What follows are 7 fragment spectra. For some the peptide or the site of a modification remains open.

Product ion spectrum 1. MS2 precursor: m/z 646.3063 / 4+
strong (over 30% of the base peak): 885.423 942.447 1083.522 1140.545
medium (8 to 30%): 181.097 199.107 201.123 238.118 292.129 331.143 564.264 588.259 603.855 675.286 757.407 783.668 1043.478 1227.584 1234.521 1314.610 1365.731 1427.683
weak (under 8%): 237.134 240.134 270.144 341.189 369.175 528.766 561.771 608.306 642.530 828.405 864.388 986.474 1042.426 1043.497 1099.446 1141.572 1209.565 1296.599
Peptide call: YQKEEFC[Carbamidomethyl]GLLSSPTGPLSSC[Carbamidomethyl]H[Carbamidomethyl]K - 70%
Precursor neutral mass: 2581.196 Da
Peak annotations: {"internal-PT-H2O": 181.097, "internal-PT": 199.107, "internal-LS": 201.123, "b2": 292.129, "b5-NH3^2": 331.143, "y2": 341.189, "y10-H2O^2": 561.771, "y4": 588.259, "y5": 675.286, "y7": 885.423, "y8": 942.447, "b8": 1042.426, "y9": 1043.497, "y10": 1140.545, "y11-H2O": 1209.565, "y11": 1227.584, "y12-H2O": 1296.599, "y12": 1314.610, "y13": 1427.683}

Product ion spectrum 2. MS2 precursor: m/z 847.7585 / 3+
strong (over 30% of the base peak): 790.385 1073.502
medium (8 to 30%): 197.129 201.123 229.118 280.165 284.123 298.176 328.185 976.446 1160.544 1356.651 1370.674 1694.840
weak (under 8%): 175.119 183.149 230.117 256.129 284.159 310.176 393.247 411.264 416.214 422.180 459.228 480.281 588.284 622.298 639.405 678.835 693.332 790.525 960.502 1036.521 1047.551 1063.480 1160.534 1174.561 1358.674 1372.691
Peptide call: not identified
Precursor neutral mass: 2540.254 Da

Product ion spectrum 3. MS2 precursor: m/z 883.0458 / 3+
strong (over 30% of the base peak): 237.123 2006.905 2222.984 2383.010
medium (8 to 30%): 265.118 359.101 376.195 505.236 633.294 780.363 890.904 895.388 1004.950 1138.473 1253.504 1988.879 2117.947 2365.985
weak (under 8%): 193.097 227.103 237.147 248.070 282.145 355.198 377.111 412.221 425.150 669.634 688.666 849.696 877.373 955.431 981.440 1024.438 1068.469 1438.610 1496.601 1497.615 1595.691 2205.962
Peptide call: TYC[Carbamidomethyl]SEPEK[Carbamidomethyl]VDKDNEDFQESNR - 60% / TYC[Carbamidomethyl]SEPEKVDK[Carbamidomethyl]DNEDFQESNR - 10%
The fragments leave the site open.
Precursor neutral mass: 2646.116 Da
Peak annotations for the first candidate: {"internal-EP": 227.103, "a2": 237.123, "internal-C[Carbamidomethyl]S": 248.070, "b2": 265.118, "internal-C[Carbamidomethyl]SE-H2O": 359.101, "y3": 376.195, "internal-C[Carbamidomethyl]SE": 377.111, "internal-PEK[Carbamidomethyl]": 412.221, "b3": 425.150, "y4": 505.236, "y5": 633.294, "y6": 780.363, "p-NH3^3": 877.373, "y14^2": 890.904, "y7": 895.388, "y15^2": 955.431, "y8": 1024.438, "y17^2": 1068.469, "y9": 1138.473, "y10": 1253.504, "y13": 1595.691, "y16-H2O": 1988.879, "y16": 2006.905, "y17-H2O": 2117.947, "y18-NH3": 2205.962, "y18": 2222.984, "y19-NH3": 2365.985, "y19": 2383.010}

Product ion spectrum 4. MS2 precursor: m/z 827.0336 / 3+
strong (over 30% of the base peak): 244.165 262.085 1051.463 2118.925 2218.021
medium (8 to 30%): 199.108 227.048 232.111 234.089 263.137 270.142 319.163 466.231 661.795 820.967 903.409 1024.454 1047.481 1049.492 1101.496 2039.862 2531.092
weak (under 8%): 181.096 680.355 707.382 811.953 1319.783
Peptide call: no confident match
Precursor neutral mass: 2478.079 Da

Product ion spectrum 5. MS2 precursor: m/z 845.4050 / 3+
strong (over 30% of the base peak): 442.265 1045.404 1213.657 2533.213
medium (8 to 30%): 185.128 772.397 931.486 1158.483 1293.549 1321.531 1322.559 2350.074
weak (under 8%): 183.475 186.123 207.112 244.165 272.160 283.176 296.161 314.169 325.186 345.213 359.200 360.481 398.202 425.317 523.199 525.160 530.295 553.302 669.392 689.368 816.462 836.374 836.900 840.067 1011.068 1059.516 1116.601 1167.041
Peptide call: IASFSQNC[Carbamidomethyl]DIYPGKDFVQPPTK + a sodium ion in place of a proton (+21.982 Da) (site open) - 90%
Species: Homo sapiens; Precursor neutral mass: 2533.193 Da
Peak annotations: {"b2": 185.128, "internal-GK": 186.123, "a3": 244.165, "b3": 272.160, "internal-PGK": 283.176, "internal-PPT": 296.161, "internal-VQP": 325.186, "y3": 345.213, "internal-PGKD": 398.202, "y4": 442.265, "y9^2": 530.295, "y5-NH3": 553.302, "y6": 669.392, "y7": 816.462, "y8": 931.486, "b9": 1045.404, "y10": 1116.601, "b10": 1158.483, "y11": 1213.657, "y20": 2350.074}

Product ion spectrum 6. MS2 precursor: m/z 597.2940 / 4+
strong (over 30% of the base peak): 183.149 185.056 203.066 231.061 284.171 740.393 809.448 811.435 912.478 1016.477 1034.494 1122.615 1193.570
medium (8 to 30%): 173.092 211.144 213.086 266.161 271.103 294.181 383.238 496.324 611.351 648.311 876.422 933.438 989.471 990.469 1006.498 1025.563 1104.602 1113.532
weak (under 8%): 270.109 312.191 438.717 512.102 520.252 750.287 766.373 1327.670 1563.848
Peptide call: DDPDGLHQLDGTPLTAEDIVHK - 90%
PTMs: none; Species: Homo sapiens; Precursor neutral mass: 2385.147 Da; Stretches of unproven order: P3-T12, H21-K22
Peak annotations: {"internal-TA": 173.092, "internal-PL-CO": 183.149, "a2": 203.066, "internal-PL": 211.144, "internal-DP": 213.086, "b2": 231.061, "y2-H2O": 266.161, "internal-PDG": 270.109, "y2": 284.171, "internal-TPL-H2O": 294.181, "internal-TPL": 312.191, "y3": 383.238, "y4": 496.324, "internal-PDGLH": 520.252, "y5": 611.351, "internal-PDGLHQ": 648.311, "y6": 740.393, "y7": 811.435, "y8": 912.478, "y9": 1025.563, "y10-H2O": 1104.602, "y10": 1122.615}

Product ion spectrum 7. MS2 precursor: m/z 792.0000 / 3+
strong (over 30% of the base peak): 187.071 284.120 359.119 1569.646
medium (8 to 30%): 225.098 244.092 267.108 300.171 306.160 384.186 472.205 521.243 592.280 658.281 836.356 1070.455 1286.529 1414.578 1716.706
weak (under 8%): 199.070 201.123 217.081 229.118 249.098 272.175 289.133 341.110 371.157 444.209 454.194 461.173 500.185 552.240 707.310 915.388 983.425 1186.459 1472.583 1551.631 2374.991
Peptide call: DAGDLWFPGESESFEDAHVEH - 99%
PTMs: none; Species: Homo sapiens; Precursor neutral mass: 2372.978 Da; Stretches of unproven order: D1-A2, G9-E10, S11-E12, V19-H21
Peak annotations: {"b2": 187.071, "internal-ES-H2O": 199.070, "internal-DL-CO": 201.123, "internal-ES": 217.081, "internal-DL": 229.118, "b3": 244.092, "y2-H2O": 267.108, "internal-LW-CO": 272.175, "internal-LW": 300.171, "b4-H2O": 341.110, "b4": 359.119, "internal-PGES": 371.157, "y3": 384.186, "a5": 444.209, "b5-H2O": 454.194, "b5": 472.205, "y4": 521.243, "y5": 592.280, "b6": 658.281, "y6": 707.310, "y7": 836.356, "y8": 983.425, "y9": 1070.455, "y11": 1286.529, "y13": 1472.583, "y14-H2O": 1551.631, "y14": 1569.646, "y15": 1716.706}

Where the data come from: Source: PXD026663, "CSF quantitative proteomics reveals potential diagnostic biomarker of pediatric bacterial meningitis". The sample was sourced from Homo sapiens. Label-free proteomics of cerebrospinal fluid from children with bacterial meningitis, viral meningitis and non-infected hospital controls. The aim is to find proteins that distinguish bacterial meningitis from the other groups as diagnostic biomarkers. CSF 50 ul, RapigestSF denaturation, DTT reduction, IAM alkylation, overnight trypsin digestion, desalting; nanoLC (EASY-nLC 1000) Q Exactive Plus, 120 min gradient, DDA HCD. The sample was digested using trypsin. Multiply charged fragments may be listed at their singly charged m/z, since the data were charge-deconvoluted.